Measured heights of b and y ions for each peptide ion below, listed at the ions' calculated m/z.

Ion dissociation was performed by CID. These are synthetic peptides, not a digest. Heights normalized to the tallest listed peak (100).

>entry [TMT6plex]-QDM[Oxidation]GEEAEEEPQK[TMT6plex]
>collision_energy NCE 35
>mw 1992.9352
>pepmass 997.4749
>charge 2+
358.229(11) b(1)
376.276(41) y(1)
473.256(38) b(2)
504.334(2) y(2)
601.387(100) y(3)
620.291(5) b(3)
687.833(3) y(10)++
730.430(18) y(4)
806.355(26) b(5)
859.472(31) y(5)
935.398(19) b(6)
1006.435(6) b(7)
1059.552(20) y(7)
1135.478(19) b(8)
1188.595(19) y(8)
1264.520(13) b(9)
1374.659(12) y(10)
1393.563(43) b(10)
1521.694(5) y(11)

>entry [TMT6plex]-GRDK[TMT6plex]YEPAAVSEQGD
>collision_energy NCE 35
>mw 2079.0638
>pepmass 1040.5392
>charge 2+
319.125(1) y(3)
443.293(10) b(2)
535.199(3) y(5)
558.320(60) b(3)
634.268(3) y(6)
652.872(9) b(7)++
688.390(34) b(8)++
705.305(2) y(7)
723.909(85) b(9)++
773.443(75) b(10)++
776.342(2) y(8)
816.959(23) b(11)++
819.396(2) y(13)++
873.395(56) y(9)
881.480(100) b(12)++
897.447(2) y(14)++
915.578(9) b(4)
945.510(80) b(13)++
974.020(73) b(14)++
1002.437(4) y(10)
1078.641(15) b(5)
1165.501(3) y(11)
1207.684(89) b(6)
1304.736(1) b(7)
1375.773(9) b(8)
1446.811(7) b(9)
1522.759(48) y(12)
1545.879(9) b(10)
1632.911(1) b(11)
1637.786(3) y(13)
1761.954(3) b(12)

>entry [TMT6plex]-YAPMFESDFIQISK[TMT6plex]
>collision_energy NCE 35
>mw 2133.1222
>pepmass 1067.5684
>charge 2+
376.276(14) y(1)
393.234(47) b(1)
463.308(47) y(2)
464.271(80) b(2)
561.323(4) b(3)
576.392(32) y(3)
692.364(23) b(4)
704.450(38) y(4)
817.534(22) y(5)
839.432(23) b(5)
871.455(5) y(13)++
964.603(84) y(6)
968.475(38) b(6)
1055.507(5) b(7)
1079.630(10) y(7)
1166.662(45) y(8)
1170.534(76) b(8)
1295.704(26) y(9)
1317.602(24) b(9)
1430.686(26) b(10)
1442.773(21) y(10)
1558.745(22) b(11)
1573.813(7) y(11)
1670.866(100) y(12)
1671.829(82) b(12)
1741.903(26) y(13)
1758.861(7) b(13)

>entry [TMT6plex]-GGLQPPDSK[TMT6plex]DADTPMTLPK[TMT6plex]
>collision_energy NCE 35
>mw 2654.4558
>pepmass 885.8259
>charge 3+
287.192(1) b(1)
344.213(4) b(2)
376.276(6) y(1)
457.297(9) b(3)
458.280(3) y(6)++
473.328(36) y(2)
585.356(32) b(4)
586.413(14) y(3)
659.350(1) y(10)++
669.893(2) b(9)++
682.409(1) b(5)
687.460(5) y(4)
727.406(34) b(10)++
762.925(2) b(11)++
779.461(2) b(6)
818.501(3) y(5)
820.438(100) b(12)++
837.979(2) y(11)++
870.962(8) b(13)++
894.488(14) b(7)
915.553(15) y(6)
919.488(1) b(14)++
939.008(1) y(13)++
981.520(1) b(8)
985.009(3) b(15)++
987.535(3) y(14)++
1016.601(31) y(7)
1036.061(44) y(15)++
1092.075(14) b(17)++
1131.628(2) y(8)
1140.601(1) b(18)++
1156.632(3) y(17)++
1185.143(2) y(18)++
1202.665(8) y(9)

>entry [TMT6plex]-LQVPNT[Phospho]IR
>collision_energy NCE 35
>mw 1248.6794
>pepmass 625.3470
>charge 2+
175.119(2) y(1)
288.203(100) y(2)
343.254(10) b(1)
454.223(1) y(7)++
469.217(4) y(3)
471.313(16) b(2)
570.381(55) b(3)
583.260(9) y(4)
667.434(1) b(4)
680.313(29) y(5)
779.381(6) y(6)
781.477(7) b(5)
907.440(3) y(7)
962.491(3) b(6)
1075.575(4) b(7)